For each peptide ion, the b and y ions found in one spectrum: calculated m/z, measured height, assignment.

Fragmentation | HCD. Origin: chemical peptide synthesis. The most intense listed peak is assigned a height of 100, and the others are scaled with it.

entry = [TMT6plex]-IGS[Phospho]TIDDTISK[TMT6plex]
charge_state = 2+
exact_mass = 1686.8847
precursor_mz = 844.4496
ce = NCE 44
ProductMz | RA | label
----- | ----- | -----
343.2543 | 71 | b1
376.2757 | 100 | y1
400.2757 | 39 | b2
463.3078 | 64 | y2
576.3918 | 21 | y3
677.4395 | 26 | y4
792.4664 | 16 | y5
907.4934 | 11 | y6
1020.5775 | 4 | y7
$$$$

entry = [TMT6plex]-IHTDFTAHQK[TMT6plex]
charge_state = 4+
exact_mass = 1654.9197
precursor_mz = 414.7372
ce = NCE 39
ProductMz | RA | label
----- | ----- | -----
240.6602 | 59 | b2^2+
291.1841 | 20 | b3^2+
321.2003 | 48 | y3^2+
343.2543 | 100 | b1
348.6975 | 98 | b4^2+
356.7188 | 7 | y4^2+
376.2757 | 86 | y1
407.2426 | 5 | y5^2+
422.2318 | 10 | b5^2+
472.7556 | 4 | b6^2+
480.3132 | 28 | b2
480.7769 | 3 | y6^2+
504.3343 | 61 | y2
508.2741 | 2 | b7^2+
538.2903 | 2 | y7^2+
581.3608 | 3 | b3
588.8141 | 1 | y8^2+
641.3932 | 12 | y3
696.3878 | 13 | b4
712.4304 | 5 | y4
813.4780 | 2 | y5
843.4562 | 3 | b5
944.5039 | 2 | b6
$$$$

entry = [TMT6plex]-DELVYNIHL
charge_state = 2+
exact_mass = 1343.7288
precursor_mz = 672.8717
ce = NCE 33
ProductMz | RA | label
----- | ----- | -----
269.1608 | 100 | y2
345.1971 | 4 | b1
382.2449 | 7 | y3
474.2397 | 6 | b2
496.2878 | 3 | y4
587.3238 | 15 | b3
607.3243 | 23 | b8^2+
659.3511 | 3 | y5
686.3922 | 41 | b4
849.4556 | 19 | b5
963.4985 | 56 | b6
1076.5825 | 38 | b7
$$$$

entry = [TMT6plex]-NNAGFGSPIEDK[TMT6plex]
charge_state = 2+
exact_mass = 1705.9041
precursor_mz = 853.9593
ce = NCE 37
ProductMz | RA | label
----- | ----- | -----
344.2131 | 34 | b1
376.2757 | 100 | y1
458.2561 | 43 | b2
491.3027 | 27 | y2
529.2932 | 32 | b3
586.3146 | 33 | b4
620.3453 | 25 | y3
733.3831 | 24 | b5
790.4045 | 24 | b6
830.4821 | 52 | y5
877.4365 | 39 | b7
917.5141 | 11 | y6
974.5356 | 22 | y7
1087.5734 | 7 | b9
1121.6040 | 7 | y8
1178.6255 | 17 | y9
1216.6160 | 7 | b10
1249.6626 | 7 | y10
1331.6429 | 16 | b11
1363.7056 | 5 | y11
$$$$

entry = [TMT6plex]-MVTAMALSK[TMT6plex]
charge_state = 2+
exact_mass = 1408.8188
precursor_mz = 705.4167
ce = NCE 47
ProductMz | RA | label
----- | ----- | -----
361.2107 | 100 | b1
376.2757 | 25 | y1
460.2791 | 38 | b2
463.3078 | 30 | y2
561.3268 | 39 | b3
576.3918 | 12 | y3
632.3639 | 36 | b4
647.4290 | 7 | y4
763.4044 | 18 | b5
778.4694 | 5 | y5
834.4415 | 9 | b6
849.5065 | 3 | y6
947.5256 | 1 | b7
950.5542 | 2 | y7
$$$$

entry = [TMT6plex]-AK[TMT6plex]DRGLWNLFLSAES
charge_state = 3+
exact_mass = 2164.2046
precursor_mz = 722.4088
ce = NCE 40
ProductMz | RA | label
----- | ----- | -----
106.0499 | 11 | y1
235.0925 | 4 | y2
301.2073 | 4 | b1
306.1296 | 1 | y3
387.2497 | 6 | b3^2+
465.3003 | 2 | b4^2+
493.8110 | 2 | b5^2+
550.3530 | 3 | b6^2+
643.3927 | 8 | b7^2+
700.4142 | 100 | b8^2+
756.9562 | 64 | b9^2+
773.4922 | 8 | b3
830.4904 | 42 | b10^2+
887.0324 | 10 | b11^2+
930.5485 | 6 | b12^2+
$$$$

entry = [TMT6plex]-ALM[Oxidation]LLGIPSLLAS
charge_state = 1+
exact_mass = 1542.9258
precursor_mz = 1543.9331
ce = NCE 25
ProductMz | RA | label
----- | ----- | -----
301.2073 | 2 | b1
414.2914 | 3 | b2
561.3268 | 3 | b3
587.3399 | 6 | y6
674.4108 | 11 | b4
787.4949 | 23 | b5
844.5164 | 31 | b6
957.6005 | 100 | b7
1141.6852 | 4 | b9
1254.7693 | 5 | b10
1367.8534 | 6 | b11
1438.8905 | 6 | b12
$$$$

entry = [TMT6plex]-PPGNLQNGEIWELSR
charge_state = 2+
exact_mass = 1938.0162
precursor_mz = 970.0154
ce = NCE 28
ProductMz | RA | label
----- | ----- | -----
175.1190 | 86 | y1
262.1510 | 31 | y2
327.2230 | 28 | b1
375.2350 | 100 | y3
481.2972 | 23 | b3
504.2776 | 53 | y4
595.3401 | 52 | b4
690.3569 | 39 | y5
708.4242 | 48 | b5
803.4410 | 83 | y6
806.9075 | 12 | y14^2+
836.4828 | 62 | b6
932.4836 | 11 | y7
950.5257 | 36 | b7
989.5051 | 39 | y8
1007.5472 | 9 | b8
1103.5480 | 19 | y9
1136.5897 | 82 | b9
1231.6066 | 20 | y10
1249.6738 | 58 | b10
1344.6907 | 13 | y11
1435.7532 | 15 | b11
1564.7958 | 17 | b12
1612.8077 | 64 | y14
1764.9119 | 11 | b14
$$$$

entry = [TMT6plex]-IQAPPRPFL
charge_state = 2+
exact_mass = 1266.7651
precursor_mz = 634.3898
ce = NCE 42
ProductMz | RA | label
----- | ----- | -----
132.1019 | 1 | y1
279.1703 | 15 | y2
343.2543 | 45 | b1
363.7185 | 1 | y6^2+
376.2231 | 20 | y3
446.7820 | 27 | b6^2+
471.3128 | 74 | b2
495.3083 | 2 | b7^2+
532.3242 | 3 | y4
542.3500 | 100 | b3
568.8425 | 1 | b8^2+
629.3770 | 6 | y5
639.4027 | 7 | b4
726.4297 | 30 | y6
736.4555 | 3 | b5
797.4669 | 16 | y7
925.5254 | 25 | y8
$$$$

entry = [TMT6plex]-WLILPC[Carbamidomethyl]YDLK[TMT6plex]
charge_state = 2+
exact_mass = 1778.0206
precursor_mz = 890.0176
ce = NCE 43
ProductMz | RA | label
----- | ----- | -----
376.2757 | 32 | y1
416.2495 | 90 | b1
489.3598 | 49 | y2
529.3336 | 100 | b2
604.3867 | 10 | y3
642.4177 | 55 | b3
755.5017 | 15 | b4
767.4501 | 7 | y4
927.4807 | 5 | y5
1024.5334 | 29 | y6
1137.6176 | 6 | y7
1250.7017 | 2 | y8
1363.7856 | 1 | y9
$$$$

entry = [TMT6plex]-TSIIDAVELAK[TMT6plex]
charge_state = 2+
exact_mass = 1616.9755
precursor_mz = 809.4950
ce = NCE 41
ProductMz | RA | label
----- | ----- | -----
331.2179 | 34 | b1
376.2757 | 51 | y1
418.2499 | 71 | b2
447.3128 | 38 | y2
531.3340 | 57 | b3
560.3969 | 32 | y3
644.4180 | 23 | b4
689.4395 | 26 | y4
759.4450 | 100 | b5
788.5079 | 14 | y5
830.4821 | 47 | b6
859.5450 | 27 | y6
929.5505 | 23 | b7
974.5720 | 16 | y7
1058.5931 | 30 | b8
1087.6560 | 10 | y8
1171.6771 | 8 | b9
1200.7401 | 2 | y9
1242.7142 | 3 | b10
1287.7721 | 3 | y10
$$$$